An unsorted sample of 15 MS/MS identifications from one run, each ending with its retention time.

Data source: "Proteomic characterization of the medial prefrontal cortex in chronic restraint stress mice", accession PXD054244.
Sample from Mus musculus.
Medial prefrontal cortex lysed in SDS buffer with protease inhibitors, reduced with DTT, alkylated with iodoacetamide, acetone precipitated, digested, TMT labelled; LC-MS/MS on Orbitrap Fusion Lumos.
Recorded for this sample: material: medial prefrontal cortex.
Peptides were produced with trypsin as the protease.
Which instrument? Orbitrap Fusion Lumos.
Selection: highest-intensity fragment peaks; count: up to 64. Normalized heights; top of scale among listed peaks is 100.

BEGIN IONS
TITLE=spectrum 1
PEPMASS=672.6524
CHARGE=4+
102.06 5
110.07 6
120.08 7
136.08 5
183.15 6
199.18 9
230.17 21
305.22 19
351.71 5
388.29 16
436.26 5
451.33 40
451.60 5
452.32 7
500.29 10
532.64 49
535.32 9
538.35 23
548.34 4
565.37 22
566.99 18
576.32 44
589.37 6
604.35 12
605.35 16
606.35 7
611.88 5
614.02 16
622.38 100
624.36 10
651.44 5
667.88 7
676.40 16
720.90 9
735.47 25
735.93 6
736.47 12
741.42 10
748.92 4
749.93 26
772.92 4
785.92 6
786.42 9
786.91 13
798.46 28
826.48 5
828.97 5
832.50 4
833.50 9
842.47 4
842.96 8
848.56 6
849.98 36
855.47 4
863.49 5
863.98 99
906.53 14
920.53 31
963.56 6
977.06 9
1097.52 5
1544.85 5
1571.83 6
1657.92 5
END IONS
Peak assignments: y1+ +K(tmtpro) (451.33), y2+ +N (565.37), y3+ +G (622.38), y4+ +I (735.47), y5+ +L (848.56), b5++ (611.88), b6++ +E (676.40), b7++ +F (749.93), b7+++ (500.29), b8++ +P (798.46), b8+++ (532.64), b9++ +M (863.98), b9+++ (576.32), b10++ +I (920.53), b10+++ (614.02), b11++ +L (977.06), y2-NH3+ (548.34), y3-NH3+ (605.35), b6-NH3++ (667.88), b7-NH3++ (741.42), b9-NH3++ (855.47), imm(E) (102.06), imm(F) (120.08), whole tag (305.22)
Peptide: (tmtpro)-VK(tmtpro)DRDEFPMILIGNK(tmtpro)
Assignment confidence: almost certain
tR = 44.0 min

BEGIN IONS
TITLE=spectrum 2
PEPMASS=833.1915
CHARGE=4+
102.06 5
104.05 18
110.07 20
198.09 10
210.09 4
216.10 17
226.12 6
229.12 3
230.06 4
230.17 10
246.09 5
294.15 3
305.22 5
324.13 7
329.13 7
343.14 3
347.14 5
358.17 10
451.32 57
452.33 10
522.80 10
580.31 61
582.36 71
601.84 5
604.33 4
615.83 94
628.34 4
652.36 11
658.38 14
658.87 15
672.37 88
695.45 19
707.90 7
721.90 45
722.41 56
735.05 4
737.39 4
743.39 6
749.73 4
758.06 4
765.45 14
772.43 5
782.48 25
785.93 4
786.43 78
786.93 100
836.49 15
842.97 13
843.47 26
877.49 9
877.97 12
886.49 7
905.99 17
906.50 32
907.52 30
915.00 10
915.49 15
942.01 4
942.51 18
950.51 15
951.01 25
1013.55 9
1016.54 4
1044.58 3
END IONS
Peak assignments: y1+ +K(tmtpro) (451.32), y2+ +M (582.36), y3+ +L (695.45), y4+ +S (782.48), y5+ +C(cam) (942.51), y6+ +A (1013.55), b3+ +(tmtpro)-FEA (652.36), b4+ +L (765.45), b5+ +A (836.49), b6+ +A (907.52), b7+ +H (1044.58), b7++ (522.80), b8++ +D (580.31), b9++ +A (615.83), b10++ +L (672.37), b11++ +V (721.90), b12++ +E (786.43), b13++ +L (842.97), b14++ +S (886.49), b15++ +G (915.00), b16++ +A (950.51), b14-H2O++ (877.49), b15-H2O++ (905.99), internal-NT-H2O (198.09), internal-NT (216.10), internal-VE (229.12), internal-MN (246.09), internal-AHD (324.13), internal-MNT-H2O (329.13), internal-MNT (347.14), internal-NTAA (358.17), imm(E) (102.06), imm(M) (104.05), imm(H) (110.07), whole tag (305.22), b11++ isotope (722.41), b12++ isotope (786.93), b15-H2O++ isotope (906.50), b15++ isotope (915.49), b16++ isotope (951.01)
Peptide: (tmtpro)-FEALAAHDALVELSGAMNTAAC(cam)SLMK(tmtpro)
Assignment confidence: almost certain
tR = 60.1 min

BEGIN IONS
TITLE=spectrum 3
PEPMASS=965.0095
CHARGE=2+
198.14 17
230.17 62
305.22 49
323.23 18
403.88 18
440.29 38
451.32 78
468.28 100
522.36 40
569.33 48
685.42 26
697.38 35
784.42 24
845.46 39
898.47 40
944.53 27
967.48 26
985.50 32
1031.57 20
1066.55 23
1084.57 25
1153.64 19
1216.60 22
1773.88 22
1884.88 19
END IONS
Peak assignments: y1+ +K(tmtpro) (451.32), y2+ +A (522.36), y4+ +C(cam)Y (845.46), y5+ +V (944.53), y6+ +S (1031.57), b1+ +(tmtpro)-Y (468.28), b2+ +T (569.33), b4+ +QS (784.42), b5+ +N (898.47), b6+ +S (985.50), b7+ +V (1084.57), b6-H2O+ (967.48), b7-H2O+ (1066.55), a1+ (440.29), whole tag (305.22)
Peptide: (tmtpro)-YTQSNSVC(cam)YAK(tmtpro)
Assignment confidence: almost certain
tR = 28.5 min

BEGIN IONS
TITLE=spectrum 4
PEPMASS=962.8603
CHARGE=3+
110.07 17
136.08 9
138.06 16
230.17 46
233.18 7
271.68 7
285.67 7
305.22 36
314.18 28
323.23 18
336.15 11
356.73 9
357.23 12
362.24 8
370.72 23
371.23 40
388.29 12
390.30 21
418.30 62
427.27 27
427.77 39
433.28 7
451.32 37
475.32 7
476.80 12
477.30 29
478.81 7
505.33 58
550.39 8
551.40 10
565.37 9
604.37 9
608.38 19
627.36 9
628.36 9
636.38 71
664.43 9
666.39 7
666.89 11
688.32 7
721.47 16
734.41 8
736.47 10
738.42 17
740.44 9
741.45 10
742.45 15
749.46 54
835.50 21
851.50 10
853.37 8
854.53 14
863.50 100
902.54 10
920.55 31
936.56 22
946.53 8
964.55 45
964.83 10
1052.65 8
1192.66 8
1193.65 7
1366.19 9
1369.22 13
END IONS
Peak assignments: y1+ +K(tmtpro) (451.32), y2+ +V (550.39), y3+ +N (664.43), b1+ +(tmtpro)-G (362.24), b2+ +A (433.28), b3++ +H (285.67), b4+ +G (627.36), b4++ (314.18), b5+ +I (740.44), b5++ (370.72), b6++ +I (427.27), b7++ +V (476.80), imm(H) (110.07), imm(Y) (136.08), whole tag (305.22)
Peptide: (tmtpro)-GAHGIIVVYDVTDQESYANVK(tmtpro)
Assignment confidence: almost certain
tR = 42.2 min

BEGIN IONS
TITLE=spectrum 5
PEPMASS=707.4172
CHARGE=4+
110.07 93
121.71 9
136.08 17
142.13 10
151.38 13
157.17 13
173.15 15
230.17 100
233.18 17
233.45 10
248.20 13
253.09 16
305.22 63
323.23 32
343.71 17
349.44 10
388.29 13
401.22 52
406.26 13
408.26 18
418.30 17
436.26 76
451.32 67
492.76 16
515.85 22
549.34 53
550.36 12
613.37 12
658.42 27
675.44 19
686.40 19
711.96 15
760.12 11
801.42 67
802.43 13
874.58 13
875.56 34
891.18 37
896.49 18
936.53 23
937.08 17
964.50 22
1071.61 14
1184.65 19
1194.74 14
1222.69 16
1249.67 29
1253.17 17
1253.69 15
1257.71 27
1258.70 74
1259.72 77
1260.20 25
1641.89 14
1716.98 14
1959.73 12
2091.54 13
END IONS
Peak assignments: y1+ +K(tmtpro) (451.32), y3++ +FK(tmtpro) (515.85), y11+++ (760.12), b1+ +(tmtpro)-M (436.26), b2+ +L (549.34), b3+ +H (686.40), b3++ (343.71), b4+ +D (801.42), b4++ (401.22), b5+ +Y (964.50), a1+ (408.26), a3+ (658.42), imm(H) (110.07), imm(Y) (136.08), whole tag (305.22)
Peptide: (tmtpro)-MLHDYIGDK(tmtpro)DFK(tmtpro)K(tmtpro)
Assignment confidence: almost certain
tR = 36.7 min

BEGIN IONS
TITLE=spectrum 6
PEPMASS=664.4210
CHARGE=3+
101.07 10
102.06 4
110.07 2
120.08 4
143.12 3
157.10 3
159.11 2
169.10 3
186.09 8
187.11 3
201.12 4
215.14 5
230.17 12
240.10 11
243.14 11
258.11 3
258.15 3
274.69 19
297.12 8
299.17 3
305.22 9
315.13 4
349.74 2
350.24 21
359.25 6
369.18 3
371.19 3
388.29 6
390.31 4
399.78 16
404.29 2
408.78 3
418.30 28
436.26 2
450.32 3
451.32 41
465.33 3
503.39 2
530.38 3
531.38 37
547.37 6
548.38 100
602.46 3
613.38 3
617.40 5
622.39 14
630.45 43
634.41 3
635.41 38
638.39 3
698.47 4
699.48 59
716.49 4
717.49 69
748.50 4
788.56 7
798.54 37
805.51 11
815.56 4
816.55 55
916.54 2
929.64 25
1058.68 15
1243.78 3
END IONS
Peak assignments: y1+ +K(tmtpro) (451.32), y2+ +P (548.38), y2++ (274.69), y3+ +S (635.41), y4+ +L (748.50), y5+ +G (805.51), b1+ +(tmtpro)-L (418.30), b2+ +L (531.38), b3+ +V (630.45), b4+ +S (717.49), b5+ +V (816.55), b6+ +L (929.64), b7+ +E (1058.68), y3-H2O+ (617.40), b4-H2O+ (699.48), b5-H2O+ (798.54), a1+ (390.31), a2+ (503.39), a3+ (602.46), a5+ (788.56), internal-VS-CO (159.11), internal-VS-H2O (169.10), internal-QG (186.09), internal-VS (187.11), internal-LS (201.12), internal-LE-CO (215.14), internal-EQ-H2O (240.10), internal-LE (243.14), internal-EQ (258.11), internal-GLS (258.15), internal-EQG-H2O (297.12), internal-QGL (299.17), internal-EQG (315.13), internal-LEQ (371.19), imm(Q) (101.07), imm(E) (102.06), whole tag (305.22)
Peptide: (tmtpro)-LLVSVLEQGLSPK(tmtpro)
Assignment confidence: almost certain
tR = 58.8 min

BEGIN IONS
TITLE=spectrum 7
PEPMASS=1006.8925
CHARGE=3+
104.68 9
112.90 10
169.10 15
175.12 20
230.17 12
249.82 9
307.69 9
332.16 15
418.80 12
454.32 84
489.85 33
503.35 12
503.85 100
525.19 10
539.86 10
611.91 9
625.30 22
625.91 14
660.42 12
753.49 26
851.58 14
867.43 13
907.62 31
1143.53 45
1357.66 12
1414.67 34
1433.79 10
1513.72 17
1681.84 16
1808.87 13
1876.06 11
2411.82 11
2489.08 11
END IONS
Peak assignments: y1+ +R (175.12), y5+ (625.30), y7+ +LE (867.43), y9+ +FE (1143.53), y11+ +VD (1357.66), y12+ +G (1414.67), y13+ +V (1513.72), y15+ +PA (1681.84), b2++ +(tmtpro)-K(tmtpro)V (418.80), b3+ +A (907.62), b3++ (454.32), b4++ +V (503.85), b6++ +PF (625.91), b9++ +SPA (753.49), b7-H2O++ (660.42), internal-PA (169.10), internal-PFS (332.16)
Peptide: (tmtpro)-K(tmtpro)VAVPFSPAVGVDFELESFSER
Assignment confidence: almost certain
tR = 54.6 min

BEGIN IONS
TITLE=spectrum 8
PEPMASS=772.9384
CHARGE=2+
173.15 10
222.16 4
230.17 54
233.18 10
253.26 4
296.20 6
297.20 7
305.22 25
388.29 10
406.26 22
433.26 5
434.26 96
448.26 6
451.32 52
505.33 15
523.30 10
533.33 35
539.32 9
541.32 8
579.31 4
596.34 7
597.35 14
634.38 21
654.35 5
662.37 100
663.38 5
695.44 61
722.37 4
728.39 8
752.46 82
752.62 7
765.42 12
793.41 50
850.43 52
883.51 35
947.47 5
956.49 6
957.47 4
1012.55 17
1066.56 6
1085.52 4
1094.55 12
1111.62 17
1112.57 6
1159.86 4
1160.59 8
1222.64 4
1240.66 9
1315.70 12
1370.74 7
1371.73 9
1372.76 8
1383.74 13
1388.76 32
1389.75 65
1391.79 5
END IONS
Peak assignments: y1+ +K(tmtpro) (451.32), y3+ +PF (695.44), y4+ +G (752.46), y5+ +M (883.51), y6+ +E (1012.55), y7+ +V (1111.62), b1+ +(tmtpro)-E (434.26), b2+ +V (533.33), b3+ +E (662.37), b4+ +M (793.41), b5+ +G (850.43), b7+ +PF (1094.55), a1+ (406.26), a2+ (505.33), a3+ (634.38), a4+ (765.42), a7+ (1066.56), whole tag (305.22)
Peptide: (tmtpro)-EVEMGPFK(tmtpro)
Assignment confidence: almost certain
tR = 40.2 min

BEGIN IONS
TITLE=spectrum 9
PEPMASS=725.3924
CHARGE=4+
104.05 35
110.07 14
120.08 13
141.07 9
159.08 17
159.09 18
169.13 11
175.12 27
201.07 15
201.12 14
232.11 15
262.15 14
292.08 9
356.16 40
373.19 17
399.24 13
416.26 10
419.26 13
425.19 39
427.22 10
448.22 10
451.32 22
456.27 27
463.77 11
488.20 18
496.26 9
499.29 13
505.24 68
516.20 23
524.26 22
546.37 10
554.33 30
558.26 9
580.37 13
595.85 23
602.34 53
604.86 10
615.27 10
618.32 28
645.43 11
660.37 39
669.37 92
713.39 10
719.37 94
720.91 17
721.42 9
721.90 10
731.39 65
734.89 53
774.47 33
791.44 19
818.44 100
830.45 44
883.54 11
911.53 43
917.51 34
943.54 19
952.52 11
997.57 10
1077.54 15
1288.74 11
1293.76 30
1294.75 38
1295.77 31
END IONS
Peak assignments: y1+ +R (175.12), y3+ +QL (416.26), y4+ +W (602.34), y5+ +E (731.39), y6+ +V (830.45), y7+ +L (943.54), b2+ +(tmtpro)-LQ (546.37), b3+ +V (645.43), b4+ +E (774.47), b5+ +H (911.53), b5++ (456.27), b7++ +PV (554.33), b8++ +T (604.86), b9++ +E (669.37), b10++ +M (734.89), b11++ +I (791.44), b8-H2O++ (595.85), b9-H2O++ (660.37), a5+ (883.54), internal-TG-H2O (141.07), internal-TG (159.08), internal-VT (201.12), internal-PVTE (427.22), internal-PVTEM (558.26), imm(M) (104.05), imm(H) (110.07), imm(W) (159.09)
Peptide: (tmtpro)-LQVEHPVTEMITGTDLVEWQLR
Assignment confidence: almost certain
tR = 53.9 min

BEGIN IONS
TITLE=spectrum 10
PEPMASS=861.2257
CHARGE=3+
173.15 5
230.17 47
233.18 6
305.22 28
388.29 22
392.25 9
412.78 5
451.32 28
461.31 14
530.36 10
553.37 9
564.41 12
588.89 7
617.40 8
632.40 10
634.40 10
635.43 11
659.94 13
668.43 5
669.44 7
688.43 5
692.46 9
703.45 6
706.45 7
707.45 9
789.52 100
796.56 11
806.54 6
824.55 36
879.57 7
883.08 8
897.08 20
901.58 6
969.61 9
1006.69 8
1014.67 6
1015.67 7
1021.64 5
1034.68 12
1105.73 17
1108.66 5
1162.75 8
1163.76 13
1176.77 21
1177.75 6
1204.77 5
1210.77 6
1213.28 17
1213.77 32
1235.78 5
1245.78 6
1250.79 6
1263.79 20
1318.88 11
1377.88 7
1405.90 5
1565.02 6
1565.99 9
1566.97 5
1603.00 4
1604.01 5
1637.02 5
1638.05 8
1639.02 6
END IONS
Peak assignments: y1+ +K(tmtpro) (451.32), y2+ +L (564.41), y4+ +GA (692.46), y5+ +P (789.52), y7+ +PK(tmtpro) (1318.88), y7++ (659.94), y8+ +S (1405.90), y8++ (703.45), y12++ (879.57), b1+ +(tmtpro)-S (392.25), b2+ +K(tmtpro) (824.55), b2++ (412.78), b3++ +P (461.31), b4+ +L (1034.68), b5+ +A (1105.73), b5++ (553.37), b6+ +A (1176.77), b6++ (588.89), b7+ +S (1263.79), b7++ (632.40), b9++ +PK(tmtpro) (897.08), b2-H2O+ (806.54), b7-H2O+ (1245.78), a2+ (796.56), a4+ (1006.69), internal-K(tmtpro)P (530.36), internal-SPK(tmtpro) (617.40), internal-ASPK(tmtpro) (688.43), whole tag (305.22)
Peptide: (tmtpro)-SK(tmtpro)PLAASPK(tmtpro)PGALK(tmtpro)
Assignment confidence: almost certain
tR = 28.1 min

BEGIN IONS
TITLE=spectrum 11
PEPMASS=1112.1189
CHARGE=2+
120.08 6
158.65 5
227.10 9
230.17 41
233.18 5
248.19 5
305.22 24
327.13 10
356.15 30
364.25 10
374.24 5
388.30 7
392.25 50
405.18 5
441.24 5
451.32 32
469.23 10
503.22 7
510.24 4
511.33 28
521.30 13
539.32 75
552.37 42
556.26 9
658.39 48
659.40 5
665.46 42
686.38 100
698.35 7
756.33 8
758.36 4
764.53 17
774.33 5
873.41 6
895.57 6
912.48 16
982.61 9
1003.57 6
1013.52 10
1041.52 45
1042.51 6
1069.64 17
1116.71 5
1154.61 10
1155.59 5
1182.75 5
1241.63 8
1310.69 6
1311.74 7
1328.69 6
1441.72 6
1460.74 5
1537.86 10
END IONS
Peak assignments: y1+ +K(tmtpro) (451.32), y2+ +T (552.37), y3+ +L (665.46), y4+ +V (764.53), y5+ +M (895.57), y6+ +S (982.61), y7+ +S (1069.64), y9+ +EI (1311.74), y11+ +PE (1537.86), b1+ +(tmtpro)-S (392.25), b2+ +F (539.32), b3+ +F (686.38), b5+ +PE (912.48), b6+ +E (1041.52), b7+ +I (1154.61), b8+ +S (1241.63), b9+ +S (1328.69), b2-H2O+ (521.30), b9-H2O+ (1310.69), b10-H2O+ (1441.72), a1+ (364.25), a2+ (511.33), a3+ (658.39), internal-PE (227.10), internal-PEE (356.15), internal-SSMV (405.18), internal-PEEI (469.23), internal-FPEE (503.22), internal-PEEIS (556.26), imm(F) (120.08), whole tag (305.22)
Peptide: (tmtpro)-SFFPEEISSMVLTK(tmtpro)
Assignment confidence: almost certain
tR = 58.0 min

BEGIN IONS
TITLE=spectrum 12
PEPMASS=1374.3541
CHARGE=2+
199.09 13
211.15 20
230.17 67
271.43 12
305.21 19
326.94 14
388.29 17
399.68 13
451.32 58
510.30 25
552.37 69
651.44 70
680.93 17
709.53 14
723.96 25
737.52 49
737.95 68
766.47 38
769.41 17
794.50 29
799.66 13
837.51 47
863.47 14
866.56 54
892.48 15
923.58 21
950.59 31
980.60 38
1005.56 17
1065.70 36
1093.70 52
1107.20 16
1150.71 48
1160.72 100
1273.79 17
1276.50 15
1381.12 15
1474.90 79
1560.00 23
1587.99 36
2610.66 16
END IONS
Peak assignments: y1+ +K(tmtpro) (451.32), y2+ +T (552.37), y3+ +V (651.44), y4+ +D (766.47), y5+ +A (837.51), y6+ +L (950.59), y8+ +PL (1160.72), y9+ +I (1273.79), b1+ +(tmtpro)-K(tmtpro) (737.52), b2+ +E (866.56), b3+ +G (923.58), b4+ +G (980.60), b5+ +L (1093.70), b6+ +G (1150.71), b9+ +PLN (1474.90), b9++ (737.95), b10+ +I (1587.99), b10++ (794.50), a1+ (709.53), a5+ (1065.70), internal-PL (211.15), internal-PLLAD (510.30), whole tag (305.21)
Peptide: (tmtpro)-K(tmtpro)EGGLGPLNIPLLADVTK(tmtpro)
Assignment confidence: almost certain
tR = 55.5 min

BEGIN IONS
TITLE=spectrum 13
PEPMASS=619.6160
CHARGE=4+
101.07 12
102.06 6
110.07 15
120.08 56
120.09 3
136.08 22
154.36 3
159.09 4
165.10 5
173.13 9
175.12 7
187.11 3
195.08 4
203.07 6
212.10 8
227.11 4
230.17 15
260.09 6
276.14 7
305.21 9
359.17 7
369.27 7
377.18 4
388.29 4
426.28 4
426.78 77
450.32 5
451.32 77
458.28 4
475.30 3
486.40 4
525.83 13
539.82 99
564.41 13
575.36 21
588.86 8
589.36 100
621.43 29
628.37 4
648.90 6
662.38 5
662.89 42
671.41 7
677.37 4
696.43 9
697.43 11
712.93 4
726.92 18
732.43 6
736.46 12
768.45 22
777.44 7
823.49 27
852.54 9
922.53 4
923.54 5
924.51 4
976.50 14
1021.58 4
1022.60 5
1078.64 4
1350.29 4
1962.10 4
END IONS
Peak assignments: y1+ +K(tmtpro) (451.32), y2+ +L (564.41), y3+ +G (621.43), y4+ +D (736.46), y5+ +S (823.49), b1++ +(tmtpro)-K(tmtpro) (369.27), b2+ +D (852.54), b2++ (426.78), b3++ +P (475.30), b4+ +E (1078.64), b4++ (539.82), b5++ +V (589.36), b6++ +F (662.89), b7++ +Q (726.92), b8++ +T (777.44), b8-H2O++ (768.45), internal-VS (187.11), internal-SD (203.07), internal-PE (227.11), internal-SDG (260.09), internal-FQ (276.14), internal-FQT-H2O (359.17), internal-FQT (377.18), imm(Q) (101.07), imm(E) (102.06), imm(F) (120.08), whole tag (305.21)
Peptide: (tmtpro)-K(tmtpro)DPEVFQTVSDGLK(tmtpro)
Assignment confidence: almost certain
tR = 40.8 min

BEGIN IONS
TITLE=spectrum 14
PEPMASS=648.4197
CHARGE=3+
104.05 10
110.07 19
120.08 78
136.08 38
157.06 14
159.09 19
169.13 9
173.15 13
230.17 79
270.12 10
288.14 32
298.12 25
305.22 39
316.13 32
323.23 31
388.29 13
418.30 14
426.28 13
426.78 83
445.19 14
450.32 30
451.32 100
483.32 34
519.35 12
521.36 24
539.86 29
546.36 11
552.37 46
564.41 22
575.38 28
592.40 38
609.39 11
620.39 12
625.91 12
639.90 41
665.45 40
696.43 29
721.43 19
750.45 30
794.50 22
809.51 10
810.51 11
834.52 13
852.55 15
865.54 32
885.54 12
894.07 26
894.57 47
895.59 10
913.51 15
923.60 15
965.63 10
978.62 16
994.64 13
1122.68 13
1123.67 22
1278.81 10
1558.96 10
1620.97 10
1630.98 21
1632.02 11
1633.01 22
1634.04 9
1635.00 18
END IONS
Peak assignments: y1+ +K(tmtpro) (451.32), y2+ +T (552.37), y3+ +L (665.45), y4+ +E (794.50), y5+ +A (865.54), y6+ +L (978.62), y7++ +I (546.36), b2+ +(tmtpro)-K(tmtpro)D (852.55), b2++ (426.78), b3+ +I (965.63), b3++ (483.32), b4++ +L (539.86), b5++ +A (575.38), b6+ +E (1278.81), b6++ (639.90), whole tag (305.22)
Peptide: (tmtpro)-K(tmtpro)DILAELTK(tmtpro)
Assignment confidence: almost certain
tR = 45.5 min

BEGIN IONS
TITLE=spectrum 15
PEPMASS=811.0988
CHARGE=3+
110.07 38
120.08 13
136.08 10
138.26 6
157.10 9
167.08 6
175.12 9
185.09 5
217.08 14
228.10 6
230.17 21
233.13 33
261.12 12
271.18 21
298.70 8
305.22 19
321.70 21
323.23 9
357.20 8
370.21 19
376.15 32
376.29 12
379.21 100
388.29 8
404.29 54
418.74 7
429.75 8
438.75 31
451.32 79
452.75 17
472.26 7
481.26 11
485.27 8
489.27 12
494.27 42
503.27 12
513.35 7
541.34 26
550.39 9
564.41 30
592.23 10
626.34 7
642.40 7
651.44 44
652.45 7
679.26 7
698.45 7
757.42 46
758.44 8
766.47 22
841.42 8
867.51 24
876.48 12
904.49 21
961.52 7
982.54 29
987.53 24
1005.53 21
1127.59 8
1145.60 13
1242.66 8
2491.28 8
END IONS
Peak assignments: y1+ +K(tmtpro) (451.32), y2+ +L (564.41), y3+ +S (651.44), y4+ +D (766.47), y5+ +T (867.51), y6+ +D (982.54), y7+ +Y (1145.60), y8+ +P (1242.66), b1+ +(tmtpro)-V (404.29), b2+ +H (541.34), b2++ (271.18), b3+ +T (642.40), b3++ (321.70), b4+ +D (757.42), b4++ (379.21), b5+ +F (904.49), b5++ (452.75), b6+ +T (1005.53), b6++ (503.27), y7-H2O+ (1127.59), b4-H2O++ (370.21), b6-H2O+ (987.53), b6-H2O++ (494.27), a1+ (376.29), a2+ (513.35), internal-PS-CO (157.10), internal-PS-H2O (167.08), internal-PS (185.09), internal-TD (217.08), internal-PY-CO (233.13), internal-PY (261.12), internal-PYD (376.15), internal-PYDTD (592.23), internal-PYDTDS (679.26), imm(H) (110.07), imm(F) (120.08), imm(Y) (136.08), whole tag (305.22)
Peptide: (tmtpro)-VHTDFTPSPYDTDSLK(tmtpro)
Assignment confidence: almost certain
tR = 36.3 min